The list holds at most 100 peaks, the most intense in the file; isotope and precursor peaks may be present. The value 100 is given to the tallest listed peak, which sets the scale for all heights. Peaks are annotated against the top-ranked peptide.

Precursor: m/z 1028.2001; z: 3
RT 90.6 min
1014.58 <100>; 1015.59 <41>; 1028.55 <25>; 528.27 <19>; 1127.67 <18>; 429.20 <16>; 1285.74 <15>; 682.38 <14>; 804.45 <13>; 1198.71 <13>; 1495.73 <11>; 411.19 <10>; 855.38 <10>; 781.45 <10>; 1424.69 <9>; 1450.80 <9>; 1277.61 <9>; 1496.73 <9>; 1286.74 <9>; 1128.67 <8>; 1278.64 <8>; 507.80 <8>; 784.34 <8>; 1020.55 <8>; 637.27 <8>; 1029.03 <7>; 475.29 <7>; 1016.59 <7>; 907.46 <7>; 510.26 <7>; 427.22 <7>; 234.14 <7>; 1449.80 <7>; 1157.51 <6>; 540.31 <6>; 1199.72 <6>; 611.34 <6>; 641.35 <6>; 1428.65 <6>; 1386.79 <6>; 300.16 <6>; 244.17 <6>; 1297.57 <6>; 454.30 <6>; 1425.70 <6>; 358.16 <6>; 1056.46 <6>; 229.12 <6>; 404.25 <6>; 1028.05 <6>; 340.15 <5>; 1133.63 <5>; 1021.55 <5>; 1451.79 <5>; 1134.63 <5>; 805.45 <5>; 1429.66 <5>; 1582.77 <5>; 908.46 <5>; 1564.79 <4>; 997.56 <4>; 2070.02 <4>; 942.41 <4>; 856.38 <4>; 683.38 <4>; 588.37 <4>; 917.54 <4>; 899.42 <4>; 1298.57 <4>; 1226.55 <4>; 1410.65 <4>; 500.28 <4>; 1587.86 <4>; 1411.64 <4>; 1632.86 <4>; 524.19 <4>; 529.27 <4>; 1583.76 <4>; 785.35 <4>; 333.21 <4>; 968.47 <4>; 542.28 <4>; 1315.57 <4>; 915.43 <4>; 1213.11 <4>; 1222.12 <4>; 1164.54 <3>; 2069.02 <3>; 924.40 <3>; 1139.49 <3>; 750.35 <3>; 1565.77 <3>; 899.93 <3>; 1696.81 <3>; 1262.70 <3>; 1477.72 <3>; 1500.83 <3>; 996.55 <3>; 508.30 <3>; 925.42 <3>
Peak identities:
234.14 y2 +SK
333.21 y3 +V
404.25 y4 +A
475.29 y5 +A
588.37 y6 +I
804.45 y8 +SE
917.54 y9 +I
1014.58 y10 +P
507.80 y10++
1127.67 y11 +L
1198.71 y12 +A
1285.74 y13 +S
1386.79 y14 +T
1500.83 y15 +N
1587.86 y16 +S
229.12 b2 +EV
358.16 b3 +E
429.20 b4 +A
528.27 b5 +V
641.35 b6 +I
1164.54 b10
1277.61 b11 +I
1424.69 b12 +F
1495.73 b13 +A
1582.77 b14 +S
1696.81 b15 +N
899.42 b16++ +T
2069.02 b19 +SAL
997.56 y10-NH3
1213.11 y23-NH3++
340.15 b3-H2O
411.19 b4-H2O
510.26 b5-H2O
1477.72 b13-H2O
500.28 a5
300.16 internal VEA
427.22 internal PISE
524.19 internal PDHC[Propionamide]
540.31 internal PISEI
611.34 internal PISEIA
637.27 internal PDHC[Propionamide]I
784.34 internal PDHC[Propionamide]IF
508.30 y10++ isotope
529.27 b5 isotope
785.35 internal PDHC[Propionamide]IF isotope
805.45 y8 isotope
899.93 b16++ isotope
1015.59 y10 isotope
1016.59 y10 2nd isotope
1128.67 y11 isotope
1199.72 y12 isotope
1286.74 y13 isotope
1425.70 b12 isotope
1496.73 b13 isotope
1583.76 b14 isotope
2070.02 b19 isotope
Sequence: EVEAVIPDHC[Propionamide]IFASNTSALPISEIAAVSK
Match probability: 0.70
Measured neutral mass: 3081.578 Da

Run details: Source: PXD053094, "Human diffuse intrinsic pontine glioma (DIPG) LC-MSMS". The material is from Homo sapiens. Sample conditions: material: anti-Flag immunoprecipitate from whole-cell lysate; extract: Flag affinity pull-down, SDS-PAGE gel bands. The proteins were cleaved with trypsin. Recorded with HCD fragmentation (instrument: Q Exactive HF).